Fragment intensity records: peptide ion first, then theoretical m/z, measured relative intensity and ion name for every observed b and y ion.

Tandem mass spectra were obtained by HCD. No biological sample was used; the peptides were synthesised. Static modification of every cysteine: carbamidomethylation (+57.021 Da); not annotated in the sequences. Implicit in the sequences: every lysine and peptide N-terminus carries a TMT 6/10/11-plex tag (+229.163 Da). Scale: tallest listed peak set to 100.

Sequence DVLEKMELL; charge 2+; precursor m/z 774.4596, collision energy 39
1. 1203.722:10.00 y8
2. 1104.654:10.00 y7
3. 991.570:11.00 y6
4. 862.527:9.00 y5
5. 708.912:17.00 b8^2
6. 686.392:33.01 b4
7. 652.370:74.02 b7^2
8. 587.849:26.00 b6^2
9. 557.350:34.01 b3
10. 522.329:37.01 b5^2
11. 444.266:48.00 b2
12. 345.197:100.00 b1

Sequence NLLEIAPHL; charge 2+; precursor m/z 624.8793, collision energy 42
1. 883.545:17.00 b6
2. 812.508:28.00 b5
3. 699.424:100.00 b4
4. 570.381:28.00 b3
5. 550.335:1.00 y5
6. 457.297:34.01 b2
7. 437.251:2.00 y4
8. 366.214:18.99 y3
9. 344.213:18.99 b1
10. 269.161:40.99 y2

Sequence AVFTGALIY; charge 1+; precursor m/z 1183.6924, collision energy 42
1. 889.534:1.00 b7
2. 776.450:15.00 b6
3. 705.413:39.99 b5
4. 648.392:18.99 b4
5. 547.344:31.01 b3
6. 400.276:66.02 b2
7. 301.207:100.00 b1

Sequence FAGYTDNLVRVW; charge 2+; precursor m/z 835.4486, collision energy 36
1. 1293.659:50.00 y11
2. 1222.621:33.01 y10
3. 1210.631:12.00 b9
4. 1165.600:10.00 y9
5. 1111.562:31.01 b8
6. 1002.537:15.00 y8
7. 998.478:60.01 b7
8. 901.489:10.00 y7
9. 884.435:79.00 b6
10. 786.462:100.00 y6
11. 769.408:17.00 b5
12. 733.404:9.00 b11^2
13. 683.869:50.00 b10^2
14. 672.419:5.00 y5
15. 668.361:24.00 b4
16. 559.335:5.00 y4
17. 505.297:15.00 b3
18. 460.267:8.00 y3
19. 448.276:20.00 b2
20. 377.239:38.99 b1
21. 304.166:6.00 y2
22. 205.097:6.00 y1

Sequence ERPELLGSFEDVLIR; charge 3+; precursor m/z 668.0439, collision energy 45
1. 1502.769:12.00 b11
2. 1487.810:5.00 y13
3. 1390.758:1.00 y12
4. 1261.715:4.00 y11
5. 1258.699:1.00 b9
6. 1148.631:9.00 y10
7. 1111.631:7.00 b8
8. 1035.547:25.00 y9
9. 1024.599:5.00 b7
10. 978.525:7.00 y8
11. 967.577:3.00 b6
12. 891.493:8.00 y7
13. 854.493:6.00 b5
14. 801.422:2.00 b12^2
15. 751.888:81.01 b11^2
16. 744.425:14.00 y6
17. 741.409:14.00 b4
18. 694.375:20.00 b10^2
19. 629.853:14.00 b9^2
20. 615.382:25.00 y5
21. 612.367:2.00 b3
22. 556.319:34.01 b8^2
23. 515.314:9.00 b2
24. 512.803:14.00 b7^2
25. 500.355:75.00 y4
26. 484.292:7.00 b6^2
27. 427.750:12.00 b5^2
28. 401.287:14.00 y3
29. 371.208:60.01 b4^2
30. 359.213:18.01 b1
31. 306.687:5.00 b3^2
32. 288.203:15.00 y2
33. 258.161:9.00 b2^2
34. 175.119:100.00 y1

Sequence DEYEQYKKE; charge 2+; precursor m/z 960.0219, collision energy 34
1. 1574.847:18.99 y8
2. 1445.804:23.00 y7
3. 1414.725:26.00 b7
4. 1282.741:25.00 y6
5. 1153.698:37.99 y5
6. 1057.468:31.01 b6
7. 1025.640:43.99 y4
8. 894.404:50.00 b5
9. 886.495:75.98 b8^2
10. 862.576:45.00 y3
11. 787.927:100.00 y8^2
12. 766.346:77.00 b4
13. 723.406:26.00 y7^2
14. 707.866:29.00 b7^2
15. 641.874:13.00 y6^2
16. 637.303:37.99 b3
17. 577.353:29.00 y5^2
18. 513.323:7.00 y4^2
19. 505.318:58.01 y2
20. 474.240:89.01 b2
21. 345.197:89.01 b1

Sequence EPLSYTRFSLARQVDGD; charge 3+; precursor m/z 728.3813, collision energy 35
1. 1107.543:24.32 y10
2. 960.474:21.62 y9
3. 920.493:13.51 b6
4. 912.966:91.89 y16^2
5. 873.442:13.51 y8
6. 825.962:10.81 b12^2
7. 819.445:24.32 b5
8. 807.897:5.40 y14^2
9. 764.381:2.70 y13^2
10. 760.358:13.51 y7
11. 747.911:27.01 b11^2
12. 712.393:35.13 b10^2
13. 689.321:5.40 y6
14. 682.849:2.70 y12^2
15. 656.382:48.65 b4
16. 655.851:13.51 b9^2
17. 612.335:5.40 b8^2
18. 569.350:21.62 b3
19. 538.801:32.42 b7^2
20. 533.220:2.70 y5
21. 456.266:8.11 b2
22. 359.213:100.00 b1
23. 306.093:10.81 y3
24. 191.066:13.51 y2
25. 134.045:10.81 y1